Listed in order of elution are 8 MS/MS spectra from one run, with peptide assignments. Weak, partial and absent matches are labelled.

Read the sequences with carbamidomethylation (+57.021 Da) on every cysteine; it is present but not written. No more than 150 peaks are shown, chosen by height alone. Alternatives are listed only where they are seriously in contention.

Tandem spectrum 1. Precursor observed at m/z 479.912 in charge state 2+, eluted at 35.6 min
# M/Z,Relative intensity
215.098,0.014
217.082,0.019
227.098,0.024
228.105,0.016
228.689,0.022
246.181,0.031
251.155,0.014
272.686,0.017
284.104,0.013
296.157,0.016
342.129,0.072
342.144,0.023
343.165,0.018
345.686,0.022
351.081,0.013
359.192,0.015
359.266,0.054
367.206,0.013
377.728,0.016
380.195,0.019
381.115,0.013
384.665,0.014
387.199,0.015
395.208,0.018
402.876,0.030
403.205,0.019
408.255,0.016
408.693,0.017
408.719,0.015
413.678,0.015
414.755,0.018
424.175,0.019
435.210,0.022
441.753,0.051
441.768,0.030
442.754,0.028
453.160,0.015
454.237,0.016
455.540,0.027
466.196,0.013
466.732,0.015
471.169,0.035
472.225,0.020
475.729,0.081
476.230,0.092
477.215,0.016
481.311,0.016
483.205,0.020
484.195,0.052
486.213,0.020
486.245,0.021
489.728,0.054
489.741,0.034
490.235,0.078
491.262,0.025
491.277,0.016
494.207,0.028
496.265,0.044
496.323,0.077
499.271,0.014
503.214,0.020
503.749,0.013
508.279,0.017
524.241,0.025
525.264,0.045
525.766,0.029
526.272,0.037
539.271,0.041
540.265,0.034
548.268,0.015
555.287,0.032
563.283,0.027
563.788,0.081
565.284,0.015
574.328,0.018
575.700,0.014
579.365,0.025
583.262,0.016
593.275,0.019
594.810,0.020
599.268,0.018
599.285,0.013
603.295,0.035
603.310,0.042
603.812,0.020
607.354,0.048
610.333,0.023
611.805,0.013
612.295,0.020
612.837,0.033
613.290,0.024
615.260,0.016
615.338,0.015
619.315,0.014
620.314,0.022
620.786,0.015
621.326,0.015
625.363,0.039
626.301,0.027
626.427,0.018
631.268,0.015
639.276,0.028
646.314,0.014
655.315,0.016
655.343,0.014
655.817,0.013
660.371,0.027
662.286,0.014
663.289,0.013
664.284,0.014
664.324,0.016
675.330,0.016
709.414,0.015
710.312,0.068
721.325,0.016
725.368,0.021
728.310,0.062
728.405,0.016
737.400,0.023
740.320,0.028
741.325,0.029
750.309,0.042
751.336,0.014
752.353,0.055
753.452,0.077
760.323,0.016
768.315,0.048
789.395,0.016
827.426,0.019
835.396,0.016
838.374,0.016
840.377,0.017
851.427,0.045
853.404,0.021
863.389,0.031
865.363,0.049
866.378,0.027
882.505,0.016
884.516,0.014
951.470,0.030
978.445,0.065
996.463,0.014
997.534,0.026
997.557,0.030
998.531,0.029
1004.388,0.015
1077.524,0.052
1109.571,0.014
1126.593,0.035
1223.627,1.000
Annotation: no assignments
Likeliest peptide: no peptide assigned

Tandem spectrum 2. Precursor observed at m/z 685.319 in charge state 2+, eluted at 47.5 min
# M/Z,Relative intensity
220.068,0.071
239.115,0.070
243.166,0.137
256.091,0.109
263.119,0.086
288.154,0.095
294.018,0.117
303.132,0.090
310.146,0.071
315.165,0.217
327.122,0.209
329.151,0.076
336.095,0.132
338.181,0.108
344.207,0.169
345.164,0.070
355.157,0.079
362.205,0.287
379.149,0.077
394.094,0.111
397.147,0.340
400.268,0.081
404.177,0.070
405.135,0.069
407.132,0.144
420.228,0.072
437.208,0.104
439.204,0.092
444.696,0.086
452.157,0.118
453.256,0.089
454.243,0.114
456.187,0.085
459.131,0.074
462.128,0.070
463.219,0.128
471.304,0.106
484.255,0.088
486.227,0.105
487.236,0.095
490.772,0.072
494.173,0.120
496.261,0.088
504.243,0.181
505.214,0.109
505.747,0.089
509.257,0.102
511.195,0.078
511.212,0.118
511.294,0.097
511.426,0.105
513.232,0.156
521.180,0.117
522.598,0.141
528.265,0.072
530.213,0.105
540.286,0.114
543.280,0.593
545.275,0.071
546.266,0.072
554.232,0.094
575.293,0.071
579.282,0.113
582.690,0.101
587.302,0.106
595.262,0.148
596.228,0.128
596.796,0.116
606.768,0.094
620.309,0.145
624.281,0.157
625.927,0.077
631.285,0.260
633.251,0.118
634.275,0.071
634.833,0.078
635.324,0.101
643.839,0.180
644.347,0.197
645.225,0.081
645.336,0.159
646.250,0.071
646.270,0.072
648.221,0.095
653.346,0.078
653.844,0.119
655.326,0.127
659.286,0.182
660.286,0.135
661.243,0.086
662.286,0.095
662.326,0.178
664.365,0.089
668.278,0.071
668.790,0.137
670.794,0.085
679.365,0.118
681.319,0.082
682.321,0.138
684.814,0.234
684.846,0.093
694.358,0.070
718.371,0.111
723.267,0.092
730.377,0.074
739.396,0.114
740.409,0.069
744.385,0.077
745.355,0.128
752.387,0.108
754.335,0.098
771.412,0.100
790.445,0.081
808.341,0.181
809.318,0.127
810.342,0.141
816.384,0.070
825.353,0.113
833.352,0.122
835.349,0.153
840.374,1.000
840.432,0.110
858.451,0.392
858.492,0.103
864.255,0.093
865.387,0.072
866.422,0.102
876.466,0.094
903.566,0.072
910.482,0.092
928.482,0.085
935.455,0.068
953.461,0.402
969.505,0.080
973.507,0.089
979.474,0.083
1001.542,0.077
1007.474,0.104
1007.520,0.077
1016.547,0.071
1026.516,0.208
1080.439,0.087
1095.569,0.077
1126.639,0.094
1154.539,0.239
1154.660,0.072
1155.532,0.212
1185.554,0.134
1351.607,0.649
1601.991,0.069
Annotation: y3 at 362.205, y7 at 840.374, y8 at 953.461, y10 at 1154.539, b3 at 303.132, y5-H2O at 620.309, y8-H2O at 935.455, b5-NH3 at 513.232, y10 13C at 1155.532
Likeliest peptide: NTSNLSDEFNTK
P(correct): 0.80
Other possibilities: -

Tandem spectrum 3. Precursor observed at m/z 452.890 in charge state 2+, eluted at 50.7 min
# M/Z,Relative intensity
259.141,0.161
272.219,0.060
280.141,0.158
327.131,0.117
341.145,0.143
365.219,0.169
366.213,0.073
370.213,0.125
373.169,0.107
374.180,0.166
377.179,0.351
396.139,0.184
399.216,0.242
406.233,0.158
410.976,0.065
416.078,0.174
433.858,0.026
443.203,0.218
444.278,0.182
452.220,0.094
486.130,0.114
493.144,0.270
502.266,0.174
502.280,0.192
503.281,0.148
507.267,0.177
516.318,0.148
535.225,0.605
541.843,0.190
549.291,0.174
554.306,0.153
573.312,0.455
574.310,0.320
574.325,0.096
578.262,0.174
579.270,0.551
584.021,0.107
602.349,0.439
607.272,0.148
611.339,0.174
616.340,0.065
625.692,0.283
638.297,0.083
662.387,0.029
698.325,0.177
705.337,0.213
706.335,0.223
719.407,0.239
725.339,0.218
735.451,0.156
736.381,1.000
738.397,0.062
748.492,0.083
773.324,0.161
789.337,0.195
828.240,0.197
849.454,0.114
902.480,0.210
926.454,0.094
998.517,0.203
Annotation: no assignments
Likeliest peptide: unknown

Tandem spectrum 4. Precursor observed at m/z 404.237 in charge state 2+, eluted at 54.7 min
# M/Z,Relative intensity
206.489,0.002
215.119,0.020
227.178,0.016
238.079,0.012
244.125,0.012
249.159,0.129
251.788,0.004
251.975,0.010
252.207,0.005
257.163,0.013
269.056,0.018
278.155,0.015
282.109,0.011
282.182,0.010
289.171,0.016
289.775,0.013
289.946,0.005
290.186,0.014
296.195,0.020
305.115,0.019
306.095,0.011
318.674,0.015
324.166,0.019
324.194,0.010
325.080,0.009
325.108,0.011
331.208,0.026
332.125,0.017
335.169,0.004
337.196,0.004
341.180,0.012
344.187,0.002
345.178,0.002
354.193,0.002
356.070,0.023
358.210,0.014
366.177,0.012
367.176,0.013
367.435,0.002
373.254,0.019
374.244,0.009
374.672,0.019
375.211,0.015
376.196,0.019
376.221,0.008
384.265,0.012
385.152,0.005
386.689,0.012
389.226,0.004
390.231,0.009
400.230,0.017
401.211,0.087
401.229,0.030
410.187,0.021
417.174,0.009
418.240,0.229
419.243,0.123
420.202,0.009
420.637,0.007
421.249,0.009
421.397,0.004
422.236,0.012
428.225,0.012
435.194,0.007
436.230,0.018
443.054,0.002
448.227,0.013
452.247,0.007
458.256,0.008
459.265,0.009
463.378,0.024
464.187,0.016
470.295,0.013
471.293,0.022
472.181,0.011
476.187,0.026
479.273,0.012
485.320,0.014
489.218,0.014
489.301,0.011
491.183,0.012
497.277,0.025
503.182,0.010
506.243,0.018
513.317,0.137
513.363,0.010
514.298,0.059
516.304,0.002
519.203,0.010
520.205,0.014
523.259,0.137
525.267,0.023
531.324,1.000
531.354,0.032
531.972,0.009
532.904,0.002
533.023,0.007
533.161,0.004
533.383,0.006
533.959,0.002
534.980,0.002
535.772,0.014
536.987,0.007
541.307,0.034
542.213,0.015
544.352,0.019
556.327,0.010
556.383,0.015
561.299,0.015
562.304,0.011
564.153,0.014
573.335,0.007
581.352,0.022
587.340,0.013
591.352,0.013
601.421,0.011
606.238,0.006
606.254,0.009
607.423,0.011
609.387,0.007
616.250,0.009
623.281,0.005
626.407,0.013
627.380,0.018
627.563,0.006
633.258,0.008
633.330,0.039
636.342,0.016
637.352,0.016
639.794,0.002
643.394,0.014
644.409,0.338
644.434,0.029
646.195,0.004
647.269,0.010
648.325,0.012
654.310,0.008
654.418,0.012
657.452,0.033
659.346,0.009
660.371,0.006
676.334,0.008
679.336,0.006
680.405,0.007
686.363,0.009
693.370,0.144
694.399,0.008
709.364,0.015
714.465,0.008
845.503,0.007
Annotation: y3 at 331.208, y4 at 418.240, y5 at 531.324, y6 at 644.409, y4-H2O at 400.230, y4-NH3 at 401.211, y5-H2O at 513.317, y5-NH3 at 514.298, y5-H2O++ at 257.163, y6-H2O at 626.407, y6-NH3 at 627.380, b4-H2O at 459.265, a2 at 249.159, y4 13C at 419.243
Likeliest peptide: YLISVGR
P(correct): 0.85
Other possibilities: -
Molecular formula: C37H62N10O10
Intensity explained: 54%
Organism: Schizosaccharomyces pombe
Residues whose order the peaks leave open: V5-R7

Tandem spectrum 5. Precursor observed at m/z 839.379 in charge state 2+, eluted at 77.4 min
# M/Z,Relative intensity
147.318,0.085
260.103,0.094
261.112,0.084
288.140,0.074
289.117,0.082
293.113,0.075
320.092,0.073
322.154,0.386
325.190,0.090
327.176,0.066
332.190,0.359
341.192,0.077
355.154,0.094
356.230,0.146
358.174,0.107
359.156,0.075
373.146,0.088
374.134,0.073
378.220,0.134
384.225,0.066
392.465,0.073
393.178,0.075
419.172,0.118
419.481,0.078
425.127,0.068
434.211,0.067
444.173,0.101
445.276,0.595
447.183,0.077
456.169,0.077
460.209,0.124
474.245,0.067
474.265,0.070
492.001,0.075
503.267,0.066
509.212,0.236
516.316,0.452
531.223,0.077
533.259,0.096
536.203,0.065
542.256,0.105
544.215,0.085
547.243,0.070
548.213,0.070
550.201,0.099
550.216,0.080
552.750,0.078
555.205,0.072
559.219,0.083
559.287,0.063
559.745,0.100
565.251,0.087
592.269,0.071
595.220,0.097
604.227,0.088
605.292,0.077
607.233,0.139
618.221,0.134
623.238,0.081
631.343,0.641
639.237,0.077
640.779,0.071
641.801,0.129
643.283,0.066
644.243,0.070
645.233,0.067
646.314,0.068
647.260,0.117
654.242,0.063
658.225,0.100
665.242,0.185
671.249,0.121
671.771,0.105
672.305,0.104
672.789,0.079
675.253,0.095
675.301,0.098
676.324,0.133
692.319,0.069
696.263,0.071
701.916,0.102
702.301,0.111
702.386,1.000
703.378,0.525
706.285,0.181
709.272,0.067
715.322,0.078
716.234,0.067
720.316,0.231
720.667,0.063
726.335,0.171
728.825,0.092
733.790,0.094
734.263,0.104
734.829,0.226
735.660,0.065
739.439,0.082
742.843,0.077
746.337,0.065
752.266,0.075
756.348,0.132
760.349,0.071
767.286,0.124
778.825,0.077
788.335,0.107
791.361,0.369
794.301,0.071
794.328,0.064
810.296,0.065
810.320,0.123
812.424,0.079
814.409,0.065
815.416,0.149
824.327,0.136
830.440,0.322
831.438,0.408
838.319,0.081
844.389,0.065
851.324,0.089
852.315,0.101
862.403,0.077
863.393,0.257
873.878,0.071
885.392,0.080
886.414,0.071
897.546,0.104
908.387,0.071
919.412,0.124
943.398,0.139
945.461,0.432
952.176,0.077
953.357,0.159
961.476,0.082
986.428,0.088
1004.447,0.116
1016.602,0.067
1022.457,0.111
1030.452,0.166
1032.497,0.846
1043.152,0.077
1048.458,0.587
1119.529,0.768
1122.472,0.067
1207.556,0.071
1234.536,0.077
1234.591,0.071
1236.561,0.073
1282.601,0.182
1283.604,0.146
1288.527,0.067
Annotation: no assignments
Likeliest peptide: unknown

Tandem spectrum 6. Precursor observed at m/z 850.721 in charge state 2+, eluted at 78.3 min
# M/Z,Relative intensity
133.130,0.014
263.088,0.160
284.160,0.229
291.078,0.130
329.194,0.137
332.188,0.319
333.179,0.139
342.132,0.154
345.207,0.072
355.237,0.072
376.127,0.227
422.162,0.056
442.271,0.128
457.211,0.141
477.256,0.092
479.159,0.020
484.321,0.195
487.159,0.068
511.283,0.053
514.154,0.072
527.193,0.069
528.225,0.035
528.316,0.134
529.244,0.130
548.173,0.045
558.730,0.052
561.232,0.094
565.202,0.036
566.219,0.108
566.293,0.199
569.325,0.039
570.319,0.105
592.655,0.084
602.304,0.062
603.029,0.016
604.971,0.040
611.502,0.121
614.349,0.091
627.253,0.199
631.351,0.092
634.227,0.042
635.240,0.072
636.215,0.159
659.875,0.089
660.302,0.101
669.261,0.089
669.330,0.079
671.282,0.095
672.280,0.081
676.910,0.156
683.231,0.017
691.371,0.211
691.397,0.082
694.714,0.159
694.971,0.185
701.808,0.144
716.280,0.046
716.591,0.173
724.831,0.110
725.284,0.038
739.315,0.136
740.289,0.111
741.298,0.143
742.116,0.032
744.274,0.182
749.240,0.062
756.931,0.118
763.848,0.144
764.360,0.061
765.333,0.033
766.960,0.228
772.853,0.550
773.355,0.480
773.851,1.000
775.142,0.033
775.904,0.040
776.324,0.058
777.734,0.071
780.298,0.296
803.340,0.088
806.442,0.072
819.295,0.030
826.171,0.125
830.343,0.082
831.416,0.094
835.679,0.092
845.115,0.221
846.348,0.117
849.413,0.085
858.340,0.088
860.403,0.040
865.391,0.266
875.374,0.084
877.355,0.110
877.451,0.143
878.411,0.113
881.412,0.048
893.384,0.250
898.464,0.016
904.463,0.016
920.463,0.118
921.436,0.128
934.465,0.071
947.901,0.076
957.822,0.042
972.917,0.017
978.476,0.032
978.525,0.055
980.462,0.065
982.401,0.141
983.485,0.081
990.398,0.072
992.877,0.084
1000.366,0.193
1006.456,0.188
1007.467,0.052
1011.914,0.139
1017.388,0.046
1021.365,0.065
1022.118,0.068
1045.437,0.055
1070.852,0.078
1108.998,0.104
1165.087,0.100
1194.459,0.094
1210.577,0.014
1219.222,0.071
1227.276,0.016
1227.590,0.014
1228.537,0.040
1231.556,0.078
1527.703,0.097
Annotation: no assignments
Likeliest peptide: no confident match

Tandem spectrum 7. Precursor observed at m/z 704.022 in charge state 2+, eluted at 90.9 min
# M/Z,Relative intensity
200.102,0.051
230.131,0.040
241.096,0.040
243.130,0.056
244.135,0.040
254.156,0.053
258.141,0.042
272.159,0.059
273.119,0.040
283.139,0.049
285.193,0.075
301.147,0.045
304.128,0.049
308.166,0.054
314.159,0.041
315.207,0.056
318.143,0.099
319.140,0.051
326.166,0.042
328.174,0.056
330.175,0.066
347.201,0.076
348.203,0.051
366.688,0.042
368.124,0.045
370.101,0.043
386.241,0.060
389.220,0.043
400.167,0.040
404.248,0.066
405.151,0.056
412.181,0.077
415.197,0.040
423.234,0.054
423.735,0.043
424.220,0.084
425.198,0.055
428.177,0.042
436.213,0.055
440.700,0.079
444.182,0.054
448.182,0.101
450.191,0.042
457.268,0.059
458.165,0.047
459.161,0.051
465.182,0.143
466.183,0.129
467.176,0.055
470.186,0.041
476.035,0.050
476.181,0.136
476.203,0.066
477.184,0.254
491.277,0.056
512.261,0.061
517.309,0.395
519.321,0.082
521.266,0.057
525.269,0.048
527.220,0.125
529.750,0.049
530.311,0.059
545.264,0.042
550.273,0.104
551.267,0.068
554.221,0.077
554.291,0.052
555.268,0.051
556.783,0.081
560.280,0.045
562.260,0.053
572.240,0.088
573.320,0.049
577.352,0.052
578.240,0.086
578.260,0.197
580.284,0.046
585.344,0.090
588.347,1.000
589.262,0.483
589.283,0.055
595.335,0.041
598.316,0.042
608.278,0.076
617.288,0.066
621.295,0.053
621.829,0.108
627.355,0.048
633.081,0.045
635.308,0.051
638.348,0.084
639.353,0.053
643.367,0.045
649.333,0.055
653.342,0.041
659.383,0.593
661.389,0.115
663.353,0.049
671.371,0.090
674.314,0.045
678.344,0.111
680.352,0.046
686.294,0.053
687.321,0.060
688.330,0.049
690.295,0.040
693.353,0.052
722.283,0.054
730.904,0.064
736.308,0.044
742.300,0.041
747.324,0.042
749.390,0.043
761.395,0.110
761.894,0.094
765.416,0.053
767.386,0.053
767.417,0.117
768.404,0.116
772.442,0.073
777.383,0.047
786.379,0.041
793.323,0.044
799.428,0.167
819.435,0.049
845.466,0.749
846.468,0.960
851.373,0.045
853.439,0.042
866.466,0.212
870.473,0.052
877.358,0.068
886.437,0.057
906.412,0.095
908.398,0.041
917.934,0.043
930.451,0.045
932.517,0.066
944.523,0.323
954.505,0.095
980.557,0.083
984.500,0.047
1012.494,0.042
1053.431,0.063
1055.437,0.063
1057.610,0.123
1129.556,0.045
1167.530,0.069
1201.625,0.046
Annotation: no assignments
Likeliest peptide: unidentified

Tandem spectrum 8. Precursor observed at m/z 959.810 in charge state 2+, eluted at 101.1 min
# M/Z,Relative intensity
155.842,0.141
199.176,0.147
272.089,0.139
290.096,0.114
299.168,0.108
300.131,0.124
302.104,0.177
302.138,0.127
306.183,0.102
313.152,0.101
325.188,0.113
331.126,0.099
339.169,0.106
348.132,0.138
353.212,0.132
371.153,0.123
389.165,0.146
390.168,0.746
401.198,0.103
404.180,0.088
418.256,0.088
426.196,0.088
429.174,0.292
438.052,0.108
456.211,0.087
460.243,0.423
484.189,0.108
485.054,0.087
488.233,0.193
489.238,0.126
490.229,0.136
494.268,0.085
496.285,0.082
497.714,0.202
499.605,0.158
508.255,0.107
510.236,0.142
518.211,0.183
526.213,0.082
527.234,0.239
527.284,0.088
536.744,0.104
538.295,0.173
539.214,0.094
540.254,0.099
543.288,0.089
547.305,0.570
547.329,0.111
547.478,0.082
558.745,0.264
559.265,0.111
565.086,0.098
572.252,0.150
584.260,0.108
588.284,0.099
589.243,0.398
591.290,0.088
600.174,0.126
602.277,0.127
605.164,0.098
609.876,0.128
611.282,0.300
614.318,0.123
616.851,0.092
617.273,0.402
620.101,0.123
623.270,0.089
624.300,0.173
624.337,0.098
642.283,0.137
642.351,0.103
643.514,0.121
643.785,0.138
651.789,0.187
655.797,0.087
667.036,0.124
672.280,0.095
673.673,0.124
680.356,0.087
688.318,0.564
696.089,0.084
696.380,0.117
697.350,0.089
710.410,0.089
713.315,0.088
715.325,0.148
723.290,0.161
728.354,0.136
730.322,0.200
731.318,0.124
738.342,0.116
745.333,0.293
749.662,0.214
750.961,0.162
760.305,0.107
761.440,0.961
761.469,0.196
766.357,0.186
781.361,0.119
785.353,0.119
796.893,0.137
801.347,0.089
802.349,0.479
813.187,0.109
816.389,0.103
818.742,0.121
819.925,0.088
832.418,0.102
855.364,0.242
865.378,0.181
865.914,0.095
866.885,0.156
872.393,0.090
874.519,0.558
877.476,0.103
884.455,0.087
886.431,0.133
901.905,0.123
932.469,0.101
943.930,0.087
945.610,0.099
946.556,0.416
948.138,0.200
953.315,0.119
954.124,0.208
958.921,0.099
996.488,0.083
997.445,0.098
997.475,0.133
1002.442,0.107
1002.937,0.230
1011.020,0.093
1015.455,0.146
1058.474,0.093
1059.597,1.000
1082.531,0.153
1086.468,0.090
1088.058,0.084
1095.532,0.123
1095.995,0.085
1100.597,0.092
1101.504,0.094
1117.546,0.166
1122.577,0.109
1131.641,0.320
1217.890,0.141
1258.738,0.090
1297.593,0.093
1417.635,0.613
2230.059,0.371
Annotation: no assignments
Likeliest peptide: no confident match

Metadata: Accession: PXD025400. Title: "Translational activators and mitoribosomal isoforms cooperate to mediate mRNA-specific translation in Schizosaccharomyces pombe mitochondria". Sample origin: Schizosaccharomyces pombe 927. Recorded for this sample: material: mitochondria; extract: anti-cMyc immunoprecipitate. The digest was prepared with trypsin. Data acquired on timsTOF Pro.